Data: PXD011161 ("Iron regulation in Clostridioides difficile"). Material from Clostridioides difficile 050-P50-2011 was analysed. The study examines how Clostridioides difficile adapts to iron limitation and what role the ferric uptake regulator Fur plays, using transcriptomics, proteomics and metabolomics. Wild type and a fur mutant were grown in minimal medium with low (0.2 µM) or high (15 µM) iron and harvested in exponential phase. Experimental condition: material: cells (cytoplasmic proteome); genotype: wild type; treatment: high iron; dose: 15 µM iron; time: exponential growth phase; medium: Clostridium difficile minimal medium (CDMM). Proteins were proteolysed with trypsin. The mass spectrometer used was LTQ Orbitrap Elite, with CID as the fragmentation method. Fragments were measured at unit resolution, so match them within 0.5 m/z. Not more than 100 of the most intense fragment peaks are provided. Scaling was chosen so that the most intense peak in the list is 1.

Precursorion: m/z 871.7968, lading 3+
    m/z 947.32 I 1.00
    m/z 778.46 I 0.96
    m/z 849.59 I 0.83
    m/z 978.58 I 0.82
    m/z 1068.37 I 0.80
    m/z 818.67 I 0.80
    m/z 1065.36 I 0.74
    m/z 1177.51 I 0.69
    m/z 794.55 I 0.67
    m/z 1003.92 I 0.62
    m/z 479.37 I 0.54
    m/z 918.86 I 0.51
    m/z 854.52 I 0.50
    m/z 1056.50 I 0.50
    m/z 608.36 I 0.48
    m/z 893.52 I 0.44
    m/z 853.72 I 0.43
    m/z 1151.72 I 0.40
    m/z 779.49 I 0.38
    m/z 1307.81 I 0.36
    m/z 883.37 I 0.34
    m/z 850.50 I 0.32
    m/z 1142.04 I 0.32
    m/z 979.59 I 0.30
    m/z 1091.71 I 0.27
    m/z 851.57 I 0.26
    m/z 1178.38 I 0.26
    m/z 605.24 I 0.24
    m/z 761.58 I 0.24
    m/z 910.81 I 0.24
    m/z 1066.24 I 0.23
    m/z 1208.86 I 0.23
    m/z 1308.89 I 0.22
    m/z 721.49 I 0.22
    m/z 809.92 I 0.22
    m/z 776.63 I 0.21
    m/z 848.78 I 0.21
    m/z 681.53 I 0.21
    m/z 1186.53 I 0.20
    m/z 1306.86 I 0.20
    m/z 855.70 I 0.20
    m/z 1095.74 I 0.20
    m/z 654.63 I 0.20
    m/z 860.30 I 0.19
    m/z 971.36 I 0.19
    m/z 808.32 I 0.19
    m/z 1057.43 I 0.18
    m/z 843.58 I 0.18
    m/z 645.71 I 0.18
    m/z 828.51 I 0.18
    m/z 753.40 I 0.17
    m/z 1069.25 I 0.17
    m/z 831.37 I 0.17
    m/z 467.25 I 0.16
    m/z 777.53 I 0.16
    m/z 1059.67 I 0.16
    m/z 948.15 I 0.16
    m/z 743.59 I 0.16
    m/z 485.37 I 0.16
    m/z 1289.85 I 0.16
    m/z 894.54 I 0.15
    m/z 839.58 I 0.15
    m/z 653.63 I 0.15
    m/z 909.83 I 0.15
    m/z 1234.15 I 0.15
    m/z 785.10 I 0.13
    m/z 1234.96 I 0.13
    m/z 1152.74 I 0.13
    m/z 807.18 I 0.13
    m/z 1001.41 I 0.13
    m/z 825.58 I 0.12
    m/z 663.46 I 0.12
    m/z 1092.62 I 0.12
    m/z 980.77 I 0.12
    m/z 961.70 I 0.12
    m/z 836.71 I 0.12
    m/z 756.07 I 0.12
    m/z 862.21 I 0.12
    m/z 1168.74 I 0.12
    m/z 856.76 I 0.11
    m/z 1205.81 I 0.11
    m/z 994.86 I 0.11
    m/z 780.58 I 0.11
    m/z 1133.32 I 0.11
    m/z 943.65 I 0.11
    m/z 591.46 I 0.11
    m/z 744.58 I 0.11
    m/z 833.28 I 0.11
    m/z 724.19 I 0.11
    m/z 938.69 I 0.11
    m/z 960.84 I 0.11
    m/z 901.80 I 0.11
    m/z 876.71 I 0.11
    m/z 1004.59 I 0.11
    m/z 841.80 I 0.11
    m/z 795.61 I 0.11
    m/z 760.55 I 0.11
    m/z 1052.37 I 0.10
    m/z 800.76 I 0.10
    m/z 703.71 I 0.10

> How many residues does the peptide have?
24 residues long.

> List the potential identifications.
EINQPVIVSDIVTNLEAGLEFANK
Probability correct: 99%
Lower-ranked matches: none close

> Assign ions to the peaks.
479.37 y4 | 608.36 y5 +E | 721.49 y6 +L | 778.46 y7 +G | 849.59 y8 +A | 978.58 y9 +E | 1091.71 y10 +L | 1205.81 y11 +N | 703.71 y13²⁺ +VT | 910.81 y17²⁺ | 1065.36 y20²⁺ +PVI | 485.37 b4 | 681.53 b6 +PV | 794.55 b7 +I | 893.52 b8 +V | 1095.74 b10 +SD | 1307.81 b12 +IV | 654.63 b12²⁺ | 818.67 b15²⁺ +TNL | 883.37 b16²⁺ +E | 918.86 b17²⁺ +A | 947.32 b18²⁺ +G | 1003.92 b19²⁺ +L | 1068.37 b20²⁺ +E | 1142.04 b21²⁺ +F | 1177.51 b22²⁺ +A | 663.46 b6-H2O | 779.49 y7 iso1 | 795.61 b7 iso1 | 850.50 y8 iso1 | 894.54 b8 iso1 | 979.59 y9 iso1 | 1092.62 y10 iso1 | 1308.89 b12 iso1

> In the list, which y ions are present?
y4, y5, y6, y7, y8, y9, y10, y11, y13, y17 and y20.

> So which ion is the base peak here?
You are looking at b18²⁺ at m/z 947.32, which corresponds to the first 18 residues (EINQPVIVSDIVTNLEAG), charge 2+.

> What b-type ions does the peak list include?
b4, b6, b7, b8, b10, b12, b15, b16, b17, b18, b19, b20, b21 and b22.